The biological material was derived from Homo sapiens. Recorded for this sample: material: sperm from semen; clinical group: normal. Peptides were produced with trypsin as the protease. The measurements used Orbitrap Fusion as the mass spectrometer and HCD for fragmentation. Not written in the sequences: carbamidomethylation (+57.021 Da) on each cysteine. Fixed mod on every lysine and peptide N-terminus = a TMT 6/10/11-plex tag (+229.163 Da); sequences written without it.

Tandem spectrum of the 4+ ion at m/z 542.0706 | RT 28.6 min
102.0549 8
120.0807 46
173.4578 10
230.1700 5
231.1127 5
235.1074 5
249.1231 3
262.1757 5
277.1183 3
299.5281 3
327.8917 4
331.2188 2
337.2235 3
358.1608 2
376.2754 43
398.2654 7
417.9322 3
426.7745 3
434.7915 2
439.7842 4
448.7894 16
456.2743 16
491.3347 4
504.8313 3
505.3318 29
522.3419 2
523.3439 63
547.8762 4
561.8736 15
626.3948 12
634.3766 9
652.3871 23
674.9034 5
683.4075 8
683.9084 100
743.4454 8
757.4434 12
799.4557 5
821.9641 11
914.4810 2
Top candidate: KAHTLLEDFEFK [99%]
PTMs: only the fixed ones | Formula: C93[13C]12H164N19[15N]3O26 | Precursor mass error: +1.5 ppm | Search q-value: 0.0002 | Precursor neutral mass: 2164.253 Da | Residues the ladder does not order: K1-H3
Ions assigned:
102.0549	imm(E)
120.0807	imm(F)
230.1700	cleaved tag
249.1231	int(FE-CO)
262.1757	y2++
277.1183	int(FE)
299.5281	b4+++
337.2235	b5+++
358.1608	int(LED)
376.2754	y1+
398.2654	b3++
417.9322	b7+++
439.7842	b4-H2O++
448.7894	b4++
456.2743	b8+++
505.3318	b5++
523.3439	y2+
561.8736	b6++
626.3948	b7++
634.3766	y3-H2O+
652.3871	y3+
674.9034	b8-H2O++
683.9084	b8++
757.4434	b9++
799.4557	y4+
821.9641	b10++
914.4810	y5+